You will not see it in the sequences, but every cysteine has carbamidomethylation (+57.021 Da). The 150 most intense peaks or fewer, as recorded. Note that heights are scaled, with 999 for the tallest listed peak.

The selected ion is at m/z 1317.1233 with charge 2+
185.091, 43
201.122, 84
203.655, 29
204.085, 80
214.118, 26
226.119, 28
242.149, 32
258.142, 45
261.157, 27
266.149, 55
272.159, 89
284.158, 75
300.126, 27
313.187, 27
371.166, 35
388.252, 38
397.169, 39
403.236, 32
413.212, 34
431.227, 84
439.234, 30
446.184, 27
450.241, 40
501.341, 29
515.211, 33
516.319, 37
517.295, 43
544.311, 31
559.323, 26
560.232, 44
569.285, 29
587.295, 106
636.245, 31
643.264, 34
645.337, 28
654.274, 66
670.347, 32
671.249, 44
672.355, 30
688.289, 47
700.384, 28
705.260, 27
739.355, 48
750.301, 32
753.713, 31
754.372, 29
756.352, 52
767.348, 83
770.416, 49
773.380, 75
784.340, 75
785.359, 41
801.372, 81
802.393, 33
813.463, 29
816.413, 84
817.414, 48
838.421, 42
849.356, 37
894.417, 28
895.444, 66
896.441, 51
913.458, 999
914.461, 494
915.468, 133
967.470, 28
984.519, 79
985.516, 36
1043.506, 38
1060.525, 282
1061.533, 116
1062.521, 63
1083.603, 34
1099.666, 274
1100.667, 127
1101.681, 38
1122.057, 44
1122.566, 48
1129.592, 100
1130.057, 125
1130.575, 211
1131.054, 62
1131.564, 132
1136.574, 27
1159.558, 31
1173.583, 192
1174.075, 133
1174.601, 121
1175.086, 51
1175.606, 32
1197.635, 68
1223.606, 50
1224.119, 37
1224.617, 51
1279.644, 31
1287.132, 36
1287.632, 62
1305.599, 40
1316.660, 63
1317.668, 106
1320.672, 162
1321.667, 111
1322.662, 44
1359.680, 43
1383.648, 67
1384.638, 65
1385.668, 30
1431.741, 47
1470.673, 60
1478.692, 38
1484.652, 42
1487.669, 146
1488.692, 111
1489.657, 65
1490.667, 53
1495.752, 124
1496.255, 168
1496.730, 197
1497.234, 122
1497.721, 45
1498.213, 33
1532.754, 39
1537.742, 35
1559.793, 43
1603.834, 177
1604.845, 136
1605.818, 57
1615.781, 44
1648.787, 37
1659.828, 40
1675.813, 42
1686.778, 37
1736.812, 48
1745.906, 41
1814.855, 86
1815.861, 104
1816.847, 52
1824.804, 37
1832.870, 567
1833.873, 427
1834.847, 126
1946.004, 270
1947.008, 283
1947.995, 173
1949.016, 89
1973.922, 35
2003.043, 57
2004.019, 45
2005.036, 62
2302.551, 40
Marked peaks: y4 = 450.241; y5 = 587.295; y6 = 700.384; y7 = 813.463; y9 = 984.519; y10 = 1083.603; y11 = 1197.635; y13 = 1431.741; y15 = 1648.787; y17 = 1832.870; b4 = 446.184; b5 = 560.232; b6 = 688.289; b7 = 801.372; y5-H2O = 569.285; y17-H2O = 1814.855; b6-NH3 = 671.249; b7-NH3 = 784.340; a7 = 773.380; y9 isotope = 985.516; y17-H2O isotope = 1815.861; y17 isotope = 1833.873
Candidate: WMAGNQLPSGCYANVGNLLHTAMK
Confidence: fairly high, 90%
Runners-up: n/a
PTMs: only the fixed ones | Monoisotopic mass: 2632.2349 Da | Protein match: Alpha-2-macroglobulin-like protein 1 (A2ML1, A8K2U0)

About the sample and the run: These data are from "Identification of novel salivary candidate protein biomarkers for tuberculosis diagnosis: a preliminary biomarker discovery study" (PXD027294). Sample source (organism): Homo sapiens. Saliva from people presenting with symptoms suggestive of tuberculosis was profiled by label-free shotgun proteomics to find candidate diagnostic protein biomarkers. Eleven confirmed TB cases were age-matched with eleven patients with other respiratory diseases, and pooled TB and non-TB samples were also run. The sample: material: saliva. Proteolysis was carried out with trypsin. Precursors were fragmented using HCD; instrument: Q Exactive.